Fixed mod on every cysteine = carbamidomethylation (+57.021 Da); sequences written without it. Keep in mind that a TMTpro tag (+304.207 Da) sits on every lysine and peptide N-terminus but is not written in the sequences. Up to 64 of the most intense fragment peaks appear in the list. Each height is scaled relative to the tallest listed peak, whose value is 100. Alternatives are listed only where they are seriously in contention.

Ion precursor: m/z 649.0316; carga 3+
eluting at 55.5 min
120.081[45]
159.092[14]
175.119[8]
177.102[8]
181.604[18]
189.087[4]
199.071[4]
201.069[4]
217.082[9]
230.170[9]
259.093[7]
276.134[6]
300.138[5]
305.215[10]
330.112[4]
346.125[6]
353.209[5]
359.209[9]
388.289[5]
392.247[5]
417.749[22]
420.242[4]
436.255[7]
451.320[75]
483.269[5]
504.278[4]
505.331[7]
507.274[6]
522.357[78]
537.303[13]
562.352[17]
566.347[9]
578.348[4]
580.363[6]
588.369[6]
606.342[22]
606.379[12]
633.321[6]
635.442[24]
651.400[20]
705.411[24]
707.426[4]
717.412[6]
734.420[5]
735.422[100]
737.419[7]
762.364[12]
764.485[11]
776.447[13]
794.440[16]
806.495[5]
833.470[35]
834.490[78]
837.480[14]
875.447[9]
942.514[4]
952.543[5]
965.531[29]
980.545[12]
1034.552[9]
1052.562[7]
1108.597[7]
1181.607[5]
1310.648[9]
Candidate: SLTEVMSEELAK - confident, 99%
Mods: only the fixed ones
Precursor error: -0.3 ppm
Explained intensity: 53%
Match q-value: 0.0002
Protein: Serine/threonine-protein kinase RIO3 (Riok3, Q9DBU3)
Protein positions: 34-45
Observed mass: 1944.073 Da
Order not fixed by the main ion series: none
Ion assignments: [(735.422, "b4"), (522.357, "y2"), (834.490, "b5"), (451.320, "y1"), (965.531, "b6"), (635.442, "y3"), (606.379, "b3"), (764.485, "y4"), (305.215, "intact tag"), (217.082, "int. SE"), (1034.552, "b7-H2O"), (1310.648, "b9"), (505.331, "b2"), (1052.562, "b7"), (259.093, "int. EE"), (346.125, "int. SEE"), (588.369, "b3-H2O"), (717.412, "b4-H2O"), (392.247, "b1"), (806.495, "a5"), (1181.607, "b8"), (199.071, "int. SE-H2O"), (189.087, "int. SE-CO"), (707.426, "a4")]

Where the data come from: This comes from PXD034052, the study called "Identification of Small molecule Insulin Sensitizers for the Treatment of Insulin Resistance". The sample originates from Mus musculus. Conditions of this sample: multiplex: pooled TMTpro-16plex channels of mixed experimental conditions. The digest was prepared with trypsin. The instrument in this experiment was Orbitrap Eclipse; ions were fragmented by HCD.